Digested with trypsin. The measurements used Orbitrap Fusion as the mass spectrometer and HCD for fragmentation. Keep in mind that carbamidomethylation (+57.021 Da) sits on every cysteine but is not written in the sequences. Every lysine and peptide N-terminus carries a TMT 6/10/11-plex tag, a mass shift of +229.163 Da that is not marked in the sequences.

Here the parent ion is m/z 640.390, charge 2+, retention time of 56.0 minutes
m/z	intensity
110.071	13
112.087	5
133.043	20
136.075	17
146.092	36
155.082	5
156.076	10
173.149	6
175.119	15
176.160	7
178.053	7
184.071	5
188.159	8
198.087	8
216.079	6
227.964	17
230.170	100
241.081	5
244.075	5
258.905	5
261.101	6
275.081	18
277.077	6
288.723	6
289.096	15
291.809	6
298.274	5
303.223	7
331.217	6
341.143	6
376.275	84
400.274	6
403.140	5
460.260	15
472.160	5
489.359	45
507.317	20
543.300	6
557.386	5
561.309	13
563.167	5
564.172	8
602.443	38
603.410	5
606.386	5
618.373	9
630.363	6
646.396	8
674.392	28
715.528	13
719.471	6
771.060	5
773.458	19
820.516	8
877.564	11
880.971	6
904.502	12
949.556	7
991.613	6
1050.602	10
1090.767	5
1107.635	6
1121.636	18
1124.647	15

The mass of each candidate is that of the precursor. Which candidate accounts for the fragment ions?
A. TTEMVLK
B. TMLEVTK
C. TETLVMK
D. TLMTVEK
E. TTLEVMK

C, peptide TETLVMK.

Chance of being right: 99%
Fragment annotation: 376.28 [y1], 507.32 [y2], 606.39 [y3], 719.47 [y4], 820.52 [y5], 949.56 [y6], 331.22 [b1], 460.26 [b2], 561.31 [b3], 674.39 [b4], 773.46 [b5], 904.50 [b6], 543.30 [b3-H2O], 303.22 [a1], 646.40 [a4], 230.17 [tag ion]